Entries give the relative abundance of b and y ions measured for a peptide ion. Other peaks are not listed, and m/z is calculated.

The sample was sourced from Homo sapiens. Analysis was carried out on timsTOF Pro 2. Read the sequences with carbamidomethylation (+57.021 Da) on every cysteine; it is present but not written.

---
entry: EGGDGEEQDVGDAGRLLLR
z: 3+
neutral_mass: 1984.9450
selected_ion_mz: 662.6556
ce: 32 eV
Mz: [359.120, 485.793, 535.327, 592.841, 656.870, 721.392, 785.913, 814.424, 871.937, 900.448, 917.312]
rel_int: [722, 851, 999, 761, 821, 890, 267, 851, 109, 613, 277]
annotation: ["b4+", "y9++", "y10++", "y11++", "y12++", "y13++", "y14++", "y15++", "y16++", "y17++", "b9+"]

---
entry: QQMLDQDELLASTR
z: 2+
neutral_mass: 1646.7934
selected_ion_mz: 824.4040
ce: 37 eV
Mz: [257.124, 276.167, 363.199, 388.165, 434.236, 501.249, 547.320, 616.276, 660.404, 744.334, 789.446, 859.361, 904.473, 988.404, 1032.532, 1101.488, 1147.559, 1260.643, 1285.609, 1372.641, 1391.683, 1519.742]
rel_int: [340, 461, 999, 450, 829, 379, 741, 390, 801, 302, 489, 148, 829, 291, 505, 274, 384, 587, 60, 241, 110, 247]
annotation: ["b2+", "y2+", "y3+", "b3+", "y4+", "b4+", "y5+", "b5+", "y6+", "b6+", "y7+", "b7+", "y8+", "b8+", "y9+", "b9+", "y10+", "y11+", "b11+", "b12+", "y12+", "y13+"]

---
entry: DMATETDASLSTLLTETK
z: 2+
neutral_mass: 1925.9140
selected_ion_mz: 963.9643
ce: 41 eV
Mz: [247.075, 318.112, 419.159, 478.251, 591.335, 649.250, 704.419, 805.467, 835.314, 892.499, 922.346, 1005.583, 1035.430, 1092.615, 1122.462, 1336.594, 1449.678, 1508.769, 1609.817]
rel_int: [897, 999, 272, 522, 250, 556, 556, 125, 363, 431, 125, 420, 227, 114, 238, 250, 613, 409, 386]
annotation: ["b2+", "b3+", "b4+", "y4+", "y5+", "b6+", "y6+", "y7+", "b8+", "y8+", "b9+", "y9+", "b10+", "y10+", "b11+", "b13+", "b14+", "y14+", "y15+"]